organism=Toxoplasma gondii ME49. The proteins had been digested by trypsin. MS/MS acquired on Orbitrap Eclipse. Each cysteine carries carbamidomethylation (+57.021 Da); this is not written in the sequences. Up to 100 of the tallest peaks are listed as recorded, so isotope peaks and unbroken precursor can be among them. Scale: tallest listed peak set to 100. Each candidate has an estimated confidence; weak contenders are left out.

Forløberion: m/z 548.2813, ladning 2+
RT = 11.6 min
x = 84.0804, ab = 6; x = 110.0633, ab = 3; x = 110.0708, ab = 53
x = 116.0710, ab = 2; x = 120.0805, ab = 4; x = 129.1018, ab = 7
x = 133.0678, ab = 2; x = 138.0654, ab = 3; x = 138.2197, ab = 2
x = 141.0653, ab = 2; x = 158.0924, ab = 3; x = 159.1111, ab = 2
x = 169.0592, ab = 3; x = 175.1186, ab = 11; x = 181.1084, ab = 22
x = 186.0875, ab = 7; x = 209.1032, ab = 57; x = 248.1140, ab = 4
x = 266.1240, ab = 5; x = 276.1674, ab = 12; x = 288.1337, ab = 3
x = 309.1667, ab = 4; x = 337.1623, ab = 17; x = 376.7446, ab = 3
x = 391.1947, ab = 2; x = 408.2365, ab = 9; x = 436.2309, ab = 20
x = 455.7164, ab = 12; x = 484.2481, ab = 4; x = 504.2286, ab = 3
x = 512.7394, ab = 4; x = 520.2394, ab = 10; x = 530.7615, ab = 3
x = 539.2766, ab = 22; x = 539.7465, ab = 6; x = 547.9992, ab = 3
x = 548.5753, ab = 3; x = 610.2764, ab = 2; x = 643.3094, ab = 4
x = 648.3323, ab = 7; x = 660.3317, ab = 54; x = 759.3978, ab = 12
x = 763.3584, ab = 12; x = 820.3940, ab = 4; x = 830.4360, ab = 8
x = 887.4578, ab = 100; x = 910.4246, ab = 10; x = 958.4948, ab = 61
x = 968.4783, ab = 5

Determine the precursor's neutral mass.
1094.548 Da. Working: subtract the proton mass 1.00728 from the m/z, then multiply by 2.

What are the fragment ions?
y1 +R at 175.12 | y2 +T at 276.17 | y6 at 660.33 | y7 +V at 759.40 | y8 +A at 830.44 | y9 +G at 887.46 | y10 +A at 958.49 | b2 +HA at 209.10 | b3 +G at 266.12 | b4 +A at 337.16 | b5 +V at 436.23 | b9 at 820.39 | y1-NH3 at 158.09 | y6-NH3 at 643.31 | b3-H2O at 248.11 | a2 at 181.11 | a4 at 309.17 | a5 at 408.24 | parent-H2O 2+ at 539.28 | immonium H at 110.07

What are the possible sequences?
HAGAVPASETR
Confidence: 0.99

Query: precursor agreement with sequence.
The expected m/z is 548.2807, making the error +1.1 ppm.

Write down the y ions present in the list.
y1, y2, y6, y7, y8, y9 and y10.

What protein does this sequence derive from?
Lipase (TGME49_262400, S8F4M1), residues 290 to 300.

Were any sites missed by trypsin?
Zero.